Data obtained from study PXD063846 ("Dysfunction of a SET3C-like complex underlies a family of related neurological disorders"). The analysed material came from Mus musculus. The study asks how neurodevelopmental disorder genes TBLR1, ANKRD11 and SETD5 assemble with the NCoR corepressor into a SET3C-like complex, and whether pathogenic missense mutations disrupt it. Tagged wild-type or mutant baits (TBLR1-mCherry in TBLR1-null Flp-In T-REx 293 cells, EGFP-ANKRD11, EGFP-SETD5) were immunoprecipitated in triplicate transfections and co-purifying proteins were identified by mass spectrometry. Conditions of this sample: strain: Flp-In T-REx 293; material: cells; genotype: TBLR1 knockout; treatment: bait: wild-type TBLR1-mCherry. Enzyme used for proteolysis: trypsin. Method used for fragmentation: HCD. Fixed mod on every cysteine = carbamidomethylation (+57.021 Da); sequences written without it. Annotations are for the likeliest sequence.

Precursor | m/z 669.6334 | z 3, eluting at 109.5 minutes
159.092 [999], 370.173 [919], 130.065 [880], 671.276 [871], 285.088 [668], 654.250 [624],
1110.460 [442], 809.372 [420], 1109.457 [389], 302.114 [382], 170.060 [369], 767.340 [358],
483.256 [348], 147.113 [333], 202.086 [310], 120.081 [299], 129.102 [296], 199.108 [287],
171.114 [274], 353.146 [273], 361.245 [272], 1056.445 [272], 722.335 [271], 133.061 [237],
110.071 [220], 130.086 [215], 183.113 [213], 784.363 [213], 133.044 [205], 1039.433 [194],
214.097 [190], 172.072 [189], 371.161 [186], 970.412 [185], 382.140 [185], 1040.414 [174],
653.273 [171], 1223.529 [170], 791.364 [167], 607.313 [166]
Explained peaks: -
Interpretation: unassigned
Precursor neutral mass: 2005.878 Da